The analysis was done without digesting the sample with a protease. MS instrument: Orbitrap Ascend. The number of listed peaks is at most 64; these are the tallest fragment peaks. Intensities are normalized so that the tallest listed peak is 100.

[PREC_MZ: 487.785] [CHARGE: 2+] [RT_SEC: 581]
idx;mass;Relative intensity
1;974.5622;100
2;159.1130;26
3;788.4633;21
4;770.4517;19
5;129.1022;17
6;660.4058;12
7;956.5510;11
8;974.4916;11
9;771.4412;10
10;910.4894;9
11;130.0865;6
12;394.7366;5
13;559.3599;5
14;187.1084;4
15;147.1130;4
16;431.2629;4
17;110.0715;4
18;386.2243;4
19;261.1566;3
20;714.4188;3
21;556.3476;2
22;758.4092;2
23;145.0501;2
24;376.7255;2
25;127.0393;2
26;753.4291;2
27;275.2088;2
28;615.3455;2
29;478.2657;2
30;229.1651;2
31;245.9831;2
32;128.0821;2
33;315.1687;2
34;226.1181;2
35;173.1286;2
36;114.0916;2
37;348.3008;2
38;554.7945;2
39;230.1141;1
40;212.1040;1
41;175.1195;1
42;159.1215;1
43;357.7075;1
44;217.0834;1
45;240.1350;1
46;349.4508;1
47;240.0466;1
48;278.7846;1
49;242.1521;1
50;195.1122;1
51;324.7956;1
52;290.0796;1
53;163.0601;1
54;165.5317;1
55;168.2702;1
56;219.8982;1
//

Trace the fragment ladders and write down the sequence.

For precursor m/z 487.785 and charge 2+: neutral mass 973.555 Da.

y ions, from the C-terminus, starting at water plus a proton (19.018):
y1 147.1130: +128.0952 = K
y2 261.1566: +114.0436 = N
y4 431.2629: +170.1063 = a gap that fits A + V, or G + L/I (order open)
y5 559.3599: +128.0970 = K
y6 660.4058: +101.0459 = T
y7 788.4633: +128.0575 = Q
Spacing between the final y ion and MH+: 186.10 = a gap that fits S + V (order open)

b series, read from the N-terminus, beginning at a proton (1.007):
b2 187.1084: +186.1011 = a gap that fits S + V (order open)
b3 315.1687: +128.0603 = Q
b? 615.3455: +300.1768 = a stretch of undetermined residues
b? 714.4188: +99.0733 = V
Mass difference, last b ion to MH+ minus H2O: 242.13 = a gap that fits E + L/I, or K + N (order open)

b 615.3455 plus y 431.2629 differs from the neutral mass plus two protons by 71.04 = A

That gives <gap 186.1011>QTKAVNK; these steps do not settle the rest.

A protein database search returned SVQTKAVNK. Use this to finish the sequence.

Gap 186.1011 -> SV (186.100)
The whole peptide comes to 973.556 Da, against 973.555 measured.

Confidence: 0.99
Identified fragments: 974.5622 -> precursor; 159.1130 -> a2; 788.4633 -> y7; 770.4517 -> y7-H2O; 129.1022 -> y1-H2O; 660.4058 -> y6; 771.4412 -> y7-NH3; 130.0865 -> y1-NH3; 394.7366 -> y7 2+; 559.3599 -> y5; 187.1084 -> b2; 147.1130 -> y1; 431.2629 -> y4; 386.2243 -> y7-NH3 2+; 261.1566 -> y2; 714.4188 -> b7; 615.3455 -> b6; 315.1687 -> b3; 357.7075 -> b7 2+